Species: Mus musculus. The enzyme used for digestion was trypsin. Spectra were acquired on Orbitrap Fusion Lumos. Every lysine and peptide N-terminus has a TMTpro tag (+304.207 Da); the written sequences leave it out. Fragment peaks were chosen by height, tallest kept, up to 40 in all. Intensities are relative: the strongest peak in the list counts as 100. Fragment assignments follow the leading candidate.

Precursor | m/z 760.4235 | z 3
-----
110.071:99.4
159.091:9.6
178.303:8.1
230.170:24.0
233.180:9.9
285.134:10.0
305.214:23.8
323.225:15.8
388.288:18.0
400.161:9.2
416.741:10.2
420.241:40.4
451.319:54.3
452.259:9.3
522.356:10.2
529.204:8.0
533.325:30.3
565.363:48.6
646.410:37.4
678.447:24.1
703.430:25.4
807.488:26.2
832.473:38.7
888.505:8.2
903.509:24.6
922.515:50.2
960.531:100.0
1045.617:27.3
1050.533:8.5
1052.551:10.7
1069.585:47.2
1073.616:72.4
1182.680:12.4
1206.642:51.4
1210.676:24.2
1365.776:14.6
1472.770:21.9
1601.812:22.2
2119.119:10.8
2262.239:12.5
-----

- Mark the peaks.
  [(110.071, "imm. H"), (285.134, "internal HF"), (305.214, "cleaved tag"), (400.161, "internal HFD"), (420.241, "b(1)"), (451.319, "y(1)"), (529.204, "internal HFDE"), (533.325, "b(2)"), (565.363, "y(2)"), (646.410, "b(3)"), (678.447, "y(3)"), (703.430, "b(4)"), (807.488, "y(4)"), (832.473, "b(5)"), (903.509, "b(6)"), (922.515, "y(5)"), (960.531, "b(7)"), (1045.617, "a(8)"), (1052.551, "y(6)-NH3"), (1069.585, "y(6)"), (1073.616, "b(8)"), (1182.680, "a(9)"), (1206.642, "y(7)"), (1210.676, "b(9)"), (1472.770, "b(11)"), (1601.812, "b(12)")]

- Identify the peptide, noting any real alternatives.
  * DILGEAGLHFDELNK, 99%

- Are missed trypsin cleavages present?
  Zero.